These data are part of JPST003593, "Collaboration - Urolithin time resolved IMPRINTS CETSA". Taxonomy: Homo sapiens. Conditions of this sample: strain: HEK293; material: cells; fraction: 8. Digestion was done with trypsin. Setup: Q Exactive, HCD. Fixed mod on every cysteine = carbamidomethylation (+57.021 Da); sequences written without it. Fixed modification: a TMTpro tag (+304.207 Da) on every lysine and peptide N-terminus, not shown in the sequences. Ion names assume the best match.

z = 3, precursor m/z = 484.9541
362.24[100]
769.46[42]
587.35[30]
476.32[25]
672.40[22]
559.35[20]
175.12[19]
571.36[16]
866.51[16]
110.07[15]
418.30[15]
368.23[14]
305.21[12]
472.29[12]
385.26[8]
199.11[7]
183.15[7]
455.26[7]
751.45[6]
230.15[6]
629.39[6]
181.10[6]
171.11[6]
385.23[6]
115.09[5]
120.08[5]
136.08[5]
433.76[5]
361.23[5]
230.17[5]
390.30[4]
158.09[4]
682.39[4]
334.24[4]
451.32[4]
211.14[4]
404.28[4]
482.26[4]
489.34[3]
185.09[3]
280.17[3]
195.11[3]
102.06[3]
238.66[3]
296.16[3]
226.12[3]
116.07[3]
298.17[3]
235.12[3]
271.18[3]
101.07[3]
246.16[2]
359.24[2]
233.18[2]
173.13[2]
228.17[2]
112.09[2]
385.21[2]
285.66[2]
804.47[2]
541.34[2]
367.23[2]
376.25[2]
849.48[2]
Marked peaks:
ion	m/z
immonium Q	101.07
immonium R-NH3	112.09
y1-NH3	158.09
internal-PT-CO	171.11
y1	175.12
internal-PT-H2O	181.10
internal-PI-CO	183.15
internal-SP	185.09
internal-PP	195.11
internal-PT	199.11
internal-PI	211.14
internal-PQ	226.12
y2-NH3	271.18
internal-PTV-H2O	280.17
internal-PPT	296.16
internal-PTV	298.17
whole tag	305.21
a1	334.24
b1	362.24
y3-NH3	368.23
internal-PTVS	385.21
y7++	385.23
y3	385.26
y8++	433.76
y4-NH3	455.26
y4	472.29
internal-PPTVS	482.26
a3	559.35
y5	571.36
b3	587.35
y6	672.40
y7-H2O	751.45
y7	769.46
y8-NH3	849.48
y8	866.51
Putative peptide: GPQPPTVSPIR (confident, 99%)
Modified residues: only the fixed ones; Monoisotopic mass: 1451.8421 Da; Error: -1.1 ppm; Explained intensity: 74%; Bond coverage: 8 of 10; Source protein: 28S rRNA (cytosine(4447)-C(5))-methyltransferase (NOP2, P46087); Residues: 779-789; Species: Homo sapiens; Order not shown by the fragments: P2-Q3, P9-I10